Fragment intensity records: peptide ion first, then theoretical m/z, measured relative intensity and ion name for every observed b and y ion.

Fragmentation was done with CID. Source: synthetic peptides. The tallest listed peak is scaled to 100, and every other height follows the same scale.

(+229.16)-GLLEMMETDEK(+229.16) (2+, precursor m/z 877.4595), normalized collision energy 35
[287.192,11](b1) [376.276,41](y1) [400.276,26](b2) [505.318,91](y2) [513.360,22](b3) [620.345,11](y3)
[621.283,1](y8^2) [642.402,55](b4) [677.825,4](y9^2) [721.393,45](y4) [734.367,4](y10^2) [773.443,35](b5)
[850.436,31](y5) [904.483,22](b6) [981.476,28](y6) [1033.526,40](b7) [1112.516,63](y7) [1134.574,15](b8)
[1241.559,28](y8) [1249.601,100](b9) [1354.643,24](y9) [1378.643,27](b10) [1467.727,6](y10)

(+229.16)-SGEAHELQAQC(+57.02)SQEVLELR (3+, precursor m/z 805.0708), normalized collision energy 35
[288.203,12](y2) [317.202,2](b1) [356.185,34](b5^2) [374.224,2](b2) [417.246,15](y3) [420.706,100](b6^2)
[477.248,63](b7^2) [487.269,2](y8^2) [503.266,32](b3) [530.330,29](y4) [541.277,56](b8^2) [567.285,4](y9^2)
[574.303,37](b4) [576.796,47](b9^2) [629.398,20](y5) [631.314,5](y10^2) [640.825,37](b10^2) [666.832,3](y11^2)
[711.362,31](b5) [720.841,24](b11^2) [730.862,3](y12^2) [758.441,17](y6) [764.357,5](b12^2) [787.404,7](y13^2)
[828.386,16](b13^2) [840.405,24](b6) [851.925,2](y14^2) [886.499,17](y7) [892.907,27](b14^2) [920.455,4](y15^2)
[942.441,33](b15^2) [953.489,26](b7) [955.973,13](y16^2) [973.531,46](y8) [998.983,35](b16^2) [1063.505,57](b17^2)
[1081.548,15](b8) [1120.047,20](b18^2) [1133.562,59](y9) [1152.585,11](b9) [1261.620,35](y10) [1280.643,5](b10)
[1332.658,40](y11) [1460.716,13](y12) [1573.800,5](y13) [1702.843,1](y14)

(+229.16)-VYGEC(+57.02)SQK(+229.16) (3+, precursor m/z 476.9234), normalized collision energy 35
[252.671,3](y2^2) [296.187,5](y3^2) [329.239,3](b1) [376.276,100](y1) [440.723,42](y5^2) [492.302,24](b2)
[504.334,32](y2) [549.323,6](b3) [550.766,3](y7^2) [591.366,46](y3) [678.366,28](b4) [751.397,12](y4)
[838.397,2](b5)

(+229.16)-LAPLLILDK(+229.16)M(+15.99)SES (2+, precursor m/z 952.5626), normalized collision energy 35
[343.254,30](b1) [527.768,100](y7^2) [718.486,20](b9^2) [737.512,20](b5) [792.004,10](b10^2) [826.418,50](y5)
[835.520,10](b11^2) [850.596,30](b6) [900.041,70](b12^2) [941.445,10](y6) [963.680,10](b7) [1054.529,20](y7)
[1078.707,70](b8) [1167.613,10](y8) [1561.871,30](y12)

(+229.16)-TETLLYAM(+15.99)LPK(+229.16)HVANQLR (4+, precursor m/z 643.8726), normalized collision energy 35
[416.262,3](y3) [419.238,10](y7^2) [431.265,21](y9^3) [460.260,7](b2) [468.959,10](y10^3) [517.971,10](y11^3)
[530.305,10](y4) [541.650,24](y12^3) [561.308,17](b3) [596.005,59](y13^3) [597.867,17](y8^2) [601.342,62](y5)
[625.027,72](b12^3) [633.699,17](y14^3) [646.393,10](y9^2) [658.050,41](b13^3) [671.394,7](y15^3) [674.392,66](b4)
[681.729,14](b14^3) [700.410,24](y6) [702.935,48](y10^2) [705.077,7](y16^3) [719.743,10](b15^3) [762.429,17](b16^3)
[776.453,34](y11^2) [787.476,100](b5) [800.124,24](b17^3) [811.972,69](y12^2) [837.469,14](y7) [868.507,10](b11^2)
[893.503,31](y13^2) [950.045,7](y14^2) [950.540,24](b6) [1021.577,14](b7) [1022.089,7](b14^2) [1168.612,7](b8)
[1281.696,3](b9)

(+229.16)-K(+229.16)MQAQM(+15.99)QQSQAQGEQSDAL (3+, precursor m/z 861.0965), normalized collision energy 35
[359.738,2](b2^2) [405.198,1](y4) [423.767,4](b3^2) [459.286,3](b4^2) [523.315,10](b5^2) [533.257,4](y5)
[587.428,6](b1) [596.833,4](b6^2) [660.862,11](b7^2) [662.299,6](y6) [718.469,1](b2) [719.321,12](y7)
[724.891,42](b8^2) [768.407,17](b9^2) [846.527,3](b3) [847.379,10](y8) [867.955,13](b11^2) [917.564,1](b4)
[918.416,15](y9) [931.984,100](b12^2) [960.495,15](b13^2) [1025.016,57](b14^2) [1045.623,1](b5) [1046.475,4](y10)
[1089.046,34](b15^2) [1132.562,9](b16^2) [1133.507,10](y11) [1190.075,4](b17^2) [1192.658,1](b6) [1225.594,4](b18^2)
[1389.624,1](y13)

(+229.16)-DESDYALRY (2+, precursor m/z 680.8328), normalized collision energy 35
[338.182,3](y2) [345.197,31](b1) [451.266,4](y3) [474.240,31](b2) [522.303,52](y4) [561.272,18](b3)
[590.296,73](b8^2) [676.299,43](b4) [685.367,100](y5) [800.394,3](y6) [839.362,24](b5) [887.426,24](y7)
[910.399,53](b6) [1016.468,22](y8) [1023.483,25](b7)

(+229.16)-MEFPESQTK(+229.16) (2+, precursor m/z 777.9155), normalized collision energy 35
[361.211,13](b1) [376.276,10](y1) [459.758,2](y6^2) [477.323,12](y2) [490.253,60](b2) [605.382,5](y3)
[637.322,54](b3) [692.414,29](y4) [734.374,3](b4) [821.457,5](y5) [863.417,20](b5) [918.509,100](y6)
[950.449,5](b6) [1065.578,48](y7) [1078.508,8](b7) [1179.555,6](b8) [1194.620,22](y8)

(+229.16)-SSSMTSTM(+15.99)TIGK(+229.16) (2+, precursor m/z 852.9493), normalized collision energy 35
[317.202,13](b1) [376.276,34](y1) [404.234,15](b2) [433.297,100](y2) [491.266,24](b3) [491.776,4](y7^2)
[546.381,32](y3) [622.307,38](b4) [647.429,40](y4) [651.336,4](y10^2) [694.852,2](y11^2) [723.354,52](b5)
[794.464,16](y5) [810.386,34](b6) [895.512,15](y6) [911.434,27](b7) [982.544,28](y7) [1058.470,16](b8)
[1083.592,31](y8) [1159.517,20](b9) [1214.632,12](y9) [1272.601,34](b10) [1301.664,9](y10) [1329.623,12](b11)
[1388.696,13](y11)

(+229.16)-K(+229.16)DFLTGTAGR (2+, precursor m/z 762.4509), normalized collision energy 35
[303.178,2](y3) [404.225,2](y4) [461.247,7](y5) [532.331,3](b5^2) [560.842,3](b6^2) [562.294,9](y6)
[587.428,16](b1) [611.366,14](b7^2) [646.884,13](b8^2) [675.378,25](y7) [702.455,100](b2) [822.447,98](y8)
[849.523,5](b3) [937.474,18](y9) [962.608,9](b4) [1063.655,6](b5) [1120.677,2](b6) [1221.724,3](b7)
[1292.761,2](b8) [1349.783,15](b9)